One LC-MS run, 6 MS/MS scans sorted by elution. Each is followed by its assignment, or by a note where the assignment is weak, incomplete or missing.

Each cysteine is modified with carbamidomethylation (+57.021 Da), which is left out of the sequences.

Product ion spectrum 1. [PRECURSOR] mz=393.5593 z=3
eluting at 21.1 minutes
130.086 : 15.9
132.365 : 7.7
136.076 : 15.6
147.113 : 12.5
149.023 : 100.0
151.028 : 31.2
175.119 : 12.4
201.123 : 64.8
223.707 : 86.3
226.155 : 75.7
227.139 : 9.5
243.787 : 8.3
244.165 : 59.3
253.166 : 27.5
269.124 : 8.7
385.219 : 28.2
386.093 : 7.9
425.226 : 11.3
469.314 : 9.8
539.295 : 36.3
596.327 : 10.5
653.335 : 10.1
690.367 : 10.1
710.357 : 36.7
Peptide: DLRPGNGPKPK
Match confidence: 99%
Peak assignments: 130.09: y1-NH3+ | 147.11: y1+ | 201.12: a2+ | 226.16: y2-H2O+ | 227.14: y2-NH3+ | 244.17: y2+ | 269.12: int PGN | 385.22: b3+ | 425.23: int RPGN | 469.31: y4+ | 539.30: b5+ | 653.34: b6+ | 710.36: b7+

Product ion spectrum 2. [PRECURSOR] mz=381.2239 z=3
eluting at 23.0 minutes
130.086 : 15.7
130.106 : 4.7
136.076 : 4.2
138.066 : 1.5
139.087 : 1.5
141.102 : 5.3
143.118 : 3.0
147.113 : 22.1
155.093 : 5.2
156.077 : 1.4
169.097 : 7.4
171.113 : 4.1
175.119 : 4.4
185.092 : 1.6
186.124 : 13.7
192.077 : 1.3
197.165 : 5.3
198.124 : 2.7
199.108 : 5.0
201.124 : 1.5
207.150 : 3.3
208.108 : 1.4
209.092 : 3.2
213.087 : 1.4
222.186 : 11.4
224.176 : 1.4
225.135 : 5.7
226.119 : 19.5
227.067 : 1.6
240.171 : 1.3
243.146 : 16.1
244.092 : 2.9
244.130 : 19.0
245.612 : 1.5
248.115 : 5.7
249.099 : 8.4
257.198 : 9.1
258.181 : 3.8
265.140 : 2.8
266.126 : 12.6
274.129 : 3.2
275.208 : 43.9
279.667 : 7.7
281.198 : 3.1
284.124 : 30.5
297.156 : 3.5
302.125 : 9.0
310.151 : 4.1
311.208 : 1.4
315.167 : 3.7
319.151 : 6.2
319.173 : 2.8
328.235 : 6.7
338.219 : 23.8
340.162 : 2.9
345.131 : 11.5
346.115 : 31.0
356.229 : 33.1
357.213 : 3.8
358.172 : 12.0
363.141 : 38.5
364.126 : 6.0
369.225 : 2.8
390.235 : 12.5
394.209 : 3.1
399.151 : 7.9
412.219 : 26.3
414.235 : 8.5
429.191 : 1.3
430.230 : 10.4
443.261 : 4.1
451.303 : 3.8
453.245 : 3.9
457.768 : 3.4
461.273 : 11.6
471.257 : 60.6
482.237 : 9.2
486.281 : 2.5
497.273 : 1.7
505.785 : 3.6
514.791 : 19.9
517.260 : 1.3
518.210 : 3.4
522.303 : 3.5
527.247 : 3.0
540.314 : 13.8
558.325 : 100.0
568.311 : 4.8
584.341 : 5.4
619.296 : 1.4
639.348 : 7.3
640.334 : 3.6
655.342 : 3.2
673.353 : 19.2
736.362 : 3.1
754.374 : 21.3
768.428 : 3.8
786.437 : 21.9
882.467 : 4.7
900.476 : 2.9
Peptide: IGGKLDPADKK
Match confidence: 99%
Peak assignments: 130.09: y1-NH3+ | 141.10: int PA-CO | 143.12: a2+ | 147.11: y1+ | 169.10: int PA | 171.11: b2+ | 185.09: int DP-CO | 186.12: int GK | 213.09: int DP | 243.15: int GGK | 244.13: int DK | 257.20: y2-H2O+ | 258.18: y2-NH3+ | 275.21: y2+ | 279.67: y5++ | 284.12: int DPA | 315.17: int ADK | 328.24: a4+ | 338.22: b4-H2O+ | 356.23: b4+ | 357.21: int KLD | 390.24: y3+ | 399.15: int DPAD | 412.22: int PADK | 414.24: int GKLD | 443.26: y4-H2O+ | 451.30: b5-H2O+ | 457.77: y8++ | 461.27: y4+ | 486.28: y9++ | 505.79: y10-H2O++ | 514.79: y10++ | 540.31: y5-H2O+ | 558.33: y5+ | 584.34: b6+ | 655.34: y6-H2O+ | 673.35: y6+ | 768.43: y7-H2O+ | 786.44: y7+

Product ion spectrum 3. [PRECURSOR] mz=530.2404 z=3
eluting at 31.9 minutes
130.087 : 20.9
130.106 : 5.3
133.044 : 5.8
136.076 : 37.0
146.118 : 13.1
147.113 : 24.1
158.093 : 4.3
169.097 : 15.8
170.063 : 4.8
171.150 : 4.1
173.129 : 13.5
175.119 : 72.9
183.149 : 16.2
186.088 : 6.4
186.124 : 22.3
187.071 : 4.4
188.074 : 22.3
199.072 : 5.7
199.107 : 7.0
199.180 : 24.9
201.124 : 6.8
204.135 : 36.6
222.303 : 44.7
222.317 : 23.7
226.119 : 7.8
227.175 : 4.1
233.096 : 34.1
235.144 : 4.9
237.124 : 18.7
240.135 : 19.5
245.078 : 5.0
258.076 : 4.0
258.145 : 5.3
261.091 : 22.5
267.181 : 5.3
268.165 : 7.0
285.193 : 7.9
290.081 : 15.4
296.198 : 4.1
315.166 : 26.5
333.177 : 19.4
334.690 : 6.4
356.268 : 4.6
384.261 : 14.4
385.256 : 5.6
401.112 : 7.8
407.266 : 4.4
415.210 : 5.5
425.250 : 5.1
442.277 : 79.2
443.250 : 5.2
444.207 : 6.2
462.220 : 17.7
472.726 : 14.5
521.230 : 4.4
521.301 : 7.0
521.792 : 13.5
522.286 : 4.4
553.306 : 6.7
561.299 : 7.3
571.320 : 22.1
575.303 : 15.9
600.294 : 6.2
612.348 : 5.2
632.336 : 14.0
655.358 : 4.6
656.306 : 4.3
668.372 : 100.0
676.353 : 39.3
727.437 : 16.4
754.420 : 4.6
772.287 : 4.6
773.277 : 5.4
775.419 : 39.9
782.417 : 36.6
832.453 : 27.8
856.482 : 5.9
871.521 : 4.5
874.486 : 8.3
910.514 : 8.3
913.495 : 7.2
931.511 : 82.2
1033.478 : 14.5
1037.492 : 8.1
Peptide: MEECEKNPEGPIR
Match confidence: 65%
Also possible: MEECEKNPEGPLR, probability 30%
I/L variants: identical fragment masses.
Peak assignments, assuming the first: 133.04: imm. C(cam) | 158.09: y1-NH3+ | 175.12: y1+ | 233.10: a2+ | 261.09: b2+ | 268.17: int GPI | 334.69: y6++ | 385.26: y3+ | 425.25: y4-NH3+ | 442.28: y4+ | 553.31: y5-H2O+ | 571.32: y5+ | 600.29: y10++ | 656.31: y11-NH3++ | 668.37: y6+ | 782.42: y7+ | 910.51: y8+
Probably mixed in: KGVVTLEEGK (2+), giving 147.11: y1+ | 186.12: b2+ | 204.14: y2+ | 285.19: b3+ | 333.18: y3+ | 384.26: b4+ | 462.22: y4+ | 575.30: y5+ | 676.35: y6+ | 727.44: b7+ | 775.42: y7+ | 856.48: b8+ | 874.49: y8+ | 913.50: b9+ | 931.51: y9+

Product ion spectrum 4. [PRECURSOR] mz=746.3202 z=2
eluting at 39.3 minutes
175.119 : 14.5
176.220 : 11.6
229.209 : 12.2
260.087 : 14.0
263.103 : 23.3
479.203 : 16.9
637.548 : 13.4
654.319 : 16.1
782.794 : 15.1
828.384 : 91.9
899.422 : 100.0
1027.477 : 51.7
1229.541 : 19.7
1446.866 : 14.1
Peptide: FDSDGAASSAASSYR
Match confidence: 90%
Peak assignments: 175.12: y1+ | 260.09: int SDG | 263.10: b2+ | 654.32: y6+ | 828.38: y8+ | 899.42: y9+ | 1027.48: y11+ | 1229.54: y13+

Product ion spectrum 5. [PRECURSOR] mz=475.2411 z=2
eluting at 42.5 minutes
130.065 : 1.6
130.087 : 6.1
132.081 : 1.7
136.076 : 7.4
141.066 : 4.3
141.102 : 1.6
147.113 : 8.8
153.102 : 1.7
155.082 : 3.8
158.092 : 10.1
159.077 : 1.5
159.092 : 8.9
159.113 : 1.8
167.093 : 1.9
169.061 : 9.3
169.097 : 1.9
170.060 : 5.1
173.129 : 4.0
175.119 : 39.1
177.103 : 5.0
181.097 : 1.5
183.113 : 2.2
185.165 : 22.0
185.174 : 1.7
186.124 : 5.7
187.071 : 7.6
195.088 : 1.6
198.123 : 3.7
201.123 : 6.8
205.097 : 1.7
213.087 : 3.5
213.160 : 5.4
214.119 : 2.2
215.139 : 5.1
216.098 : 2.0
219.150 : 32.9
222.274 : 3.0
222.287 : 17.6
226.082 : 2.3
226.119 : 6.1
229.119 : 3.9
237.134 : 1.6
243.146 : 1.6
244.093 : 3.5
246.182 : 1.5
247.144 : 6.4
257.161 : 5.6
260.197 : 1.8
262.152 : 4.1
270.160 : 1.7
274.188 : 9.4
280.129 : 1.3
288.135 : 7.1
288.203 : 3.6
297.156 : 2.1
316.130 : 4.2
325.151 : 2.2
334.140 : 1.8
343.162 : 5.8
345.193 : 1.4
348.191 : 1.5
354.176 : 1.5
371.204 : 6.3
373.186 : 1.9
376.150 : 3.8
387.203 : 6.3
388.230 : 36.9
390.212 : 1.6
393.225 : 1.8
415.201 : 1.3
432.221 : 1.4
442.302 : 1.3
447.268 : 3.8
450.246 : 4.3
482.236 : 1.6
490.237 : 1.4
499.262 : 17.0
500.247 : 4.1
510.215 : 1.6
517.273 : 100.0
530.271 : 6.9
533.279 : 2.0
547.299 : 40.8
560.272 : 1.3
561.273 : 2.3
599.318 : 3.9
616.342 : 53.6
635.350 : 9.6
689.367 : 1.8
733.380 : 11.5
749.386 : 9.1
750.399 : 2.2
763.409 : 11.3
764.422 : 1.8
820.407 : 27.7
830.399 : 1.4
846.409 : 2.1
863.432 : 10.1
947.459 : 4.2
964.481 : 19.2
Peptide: EGFVENVR
Match confidence: 99%
Peak assignments: 158.09: y1-NH3+ | 159.08: a2+ | 169.06: b2-H2O+ | 175.12: y1+ | 177.10: int GF-CO | 186.12: int NV-CO | 187.07: b2+ | 201.12: int VE-CO | 205.10: int GF | 214.12: int NV | 216.10: int EN-CO | 219.15: int FV-CO | 226.08: int EN-H2O | 229.12: int VE | 244.09: int EN | 247.14: int FV | 257.16: y2-NH3+ | 274.19: y2+ | 316.13: b3-H2O+ | 325.15: int VEN-H2O | 334.14: b3+ | 343.16: int VEN | 371.20: y3-NH3+ | 388.23: y3+ | 415.20: b4-H2O+ | 499.26: y4-H2O+ | 500.25: y4-NH3+ | 517.27: y4+ | 599.32: y5-NH3+ | 616.34: y5+ | 763.41: y6+

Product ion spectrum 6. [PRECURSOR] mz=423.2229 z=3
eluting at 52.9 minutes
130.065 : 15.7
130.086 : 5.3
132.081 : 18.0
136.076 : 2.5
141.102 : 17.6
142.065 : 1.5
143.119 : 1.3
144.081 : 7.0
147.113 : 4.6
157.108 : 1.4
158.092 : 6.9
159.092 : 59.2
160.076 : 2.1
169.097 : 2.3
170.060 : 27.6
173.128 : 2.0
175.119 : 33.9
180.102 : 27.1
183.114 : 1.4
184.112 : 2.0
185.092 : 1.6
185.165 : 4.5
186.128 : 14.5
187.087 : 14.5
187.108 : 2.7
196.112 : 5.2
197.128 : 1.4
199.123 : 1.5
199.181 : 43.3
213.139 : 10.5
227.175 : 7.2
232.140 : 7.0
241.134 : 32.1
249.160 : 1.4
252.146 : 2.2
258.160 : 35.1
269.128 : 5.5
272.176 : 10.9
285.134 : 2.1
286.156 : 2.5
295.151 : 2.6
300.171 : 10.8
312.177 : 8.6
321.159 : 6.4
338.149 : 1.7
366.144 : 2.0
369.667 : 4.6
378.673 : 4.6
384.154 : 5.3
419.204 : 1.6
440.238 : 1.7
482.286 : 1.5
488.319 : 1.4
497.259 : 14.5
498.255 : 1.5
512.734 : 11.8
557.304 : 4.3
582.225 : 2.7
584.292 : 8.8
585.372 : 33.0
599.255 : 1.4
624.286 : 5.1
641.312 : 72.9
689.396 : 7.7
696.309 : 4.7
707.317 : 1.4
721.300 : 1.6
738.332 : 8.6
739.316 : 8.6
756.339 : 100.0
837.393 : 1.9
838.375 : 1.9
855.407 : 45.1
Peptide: ILWVDGSGQHR
Match confidence: 99%
Peak assignments: 157.11: y1-H2O+ | 158.09: y1-NH3+ | 159.09: imm. W | 175.12: y1+ | 199.18: a2+ | 227.18: b2+ | 258.16: int WV-CO | 272.18: int LW-CO | 286.16: int WV | 295.15: y2-NH3+ | 300.17: int LW | 312.18: y2+ | 321.16: y6++ | 369.67: y7-H2O++ | 378.67: y7++ | 419.20: y8-H2O++ | 440.24: y3+ | 497.26: y4+ | 512.73: y9-NH3++ | 584.29: y5+ | 624.29: y6-NH3+ | 641.31: y6+ | 738.33: y7-H2O+ | 739.32: y7-NH3+ | 756.34: y7+ | 837.39: y8-H2O+ | 838.38: y8-NH3+ | 855.41: y8+

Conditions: Taxonomy: Cajanus cajan. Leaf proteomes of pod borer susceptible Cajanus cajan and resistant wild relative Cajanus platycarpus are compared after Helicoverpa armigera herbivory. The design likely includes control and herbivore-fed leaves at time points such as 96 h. Experimental condition: material: leaf. The protein sample was treated with trypsin for digestion. Data were collected on Q Exactive HF.